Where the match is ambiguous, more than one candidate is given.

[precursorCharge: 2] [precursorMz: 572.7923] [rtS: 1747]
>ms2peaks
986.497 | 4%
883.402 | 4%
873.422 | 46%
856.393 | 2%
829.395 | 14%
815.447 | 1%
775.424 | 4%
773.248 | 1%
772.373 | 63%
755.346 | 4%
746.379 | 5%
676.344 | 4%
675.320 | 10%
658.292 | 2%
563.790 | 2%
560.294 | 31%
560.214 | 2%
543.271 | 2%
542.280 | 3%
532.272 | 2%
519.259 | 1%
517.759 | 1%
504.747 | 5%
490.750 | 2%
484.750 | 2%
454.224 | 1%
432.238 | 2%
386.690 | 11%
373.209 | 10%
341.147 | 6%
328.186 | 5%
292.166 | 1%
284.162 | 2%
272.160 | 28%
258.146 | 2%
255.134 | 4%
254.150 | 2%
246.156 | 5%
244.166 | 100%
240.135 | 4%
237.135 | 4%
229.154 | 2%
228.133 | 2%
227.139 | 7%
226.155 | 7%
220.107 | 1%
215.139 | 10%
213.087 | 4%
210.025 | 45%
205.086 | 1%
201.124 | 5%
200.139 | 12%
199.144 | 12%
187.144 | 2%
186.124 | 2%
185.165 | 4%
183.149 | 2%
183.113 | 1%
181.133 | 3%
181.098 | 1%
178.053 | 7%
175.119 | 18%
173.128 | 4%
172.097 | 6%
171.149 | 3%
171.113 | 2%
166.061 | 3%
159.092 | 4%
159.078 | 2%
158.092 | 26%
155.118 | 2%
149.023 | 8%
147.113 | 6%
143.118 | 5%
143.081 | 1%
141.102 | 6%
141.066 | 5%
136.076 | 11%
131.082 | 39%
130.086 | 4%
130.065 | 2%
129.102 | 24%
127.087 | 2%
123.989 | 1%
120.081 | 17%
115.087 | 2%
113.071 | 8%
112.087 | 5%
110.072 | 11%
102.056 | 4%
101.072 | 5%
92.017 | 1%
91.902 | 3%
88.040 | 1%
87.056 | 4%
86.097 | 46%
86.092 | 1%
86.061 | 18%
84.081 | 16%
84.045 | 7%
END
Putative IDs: {"[Carbamidomethyl]-TLTPDQWAR": "80%"}
Neutral mass: 1143.570 Da
Explained peaks: imm. Q-NH3 at 84.045, imm. L/I at 86.097, imm. D at 88.040, imm. Q at 101.072, imm. R-NH3 at 112.087, a1 at 131.082, y1-NH3 at 158.092, b1 at 159.078, imm. W at 159.092, y1 at 175.119, LT-CO internal at 187.144, PD internal at 213.087, LT internal at 215.139, a2 at 244.166, y2 at 246.156, b2-H2O at 254.150, b2 at 272.160, PDQ internal at 341.147, b3 at 373.209, y6^2 at 386.690, y3 at 432.238, y8-H2O^2 at 484.750, y4-H2O at 542.280, y4-NH3 at 543.271, y4 at 560.294, parent-H2O^2 at 563.790, y5-NH3 at 658.292, y5 at 675.320, y6-NH3 at 755.346, y6 at 772.373, y7-NH3 at 856.393, y7 at 873.422, y8 at 986.497

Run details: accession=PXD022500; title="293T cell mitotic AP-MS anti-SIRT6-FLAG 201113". The material is from Homo sapiens. Sample details: strain: HEK293T; material: cells; treatment: paclitaxel (mitotic arrest); time: mitosis; medium: DMEM with 10% fetal bovine serum; extract: anti-FLAG immunoprecipitation, in-gel digest. Protein cleavage by trypsin. Recorded with HCD fragmentation (instrument: Q Exactive HF).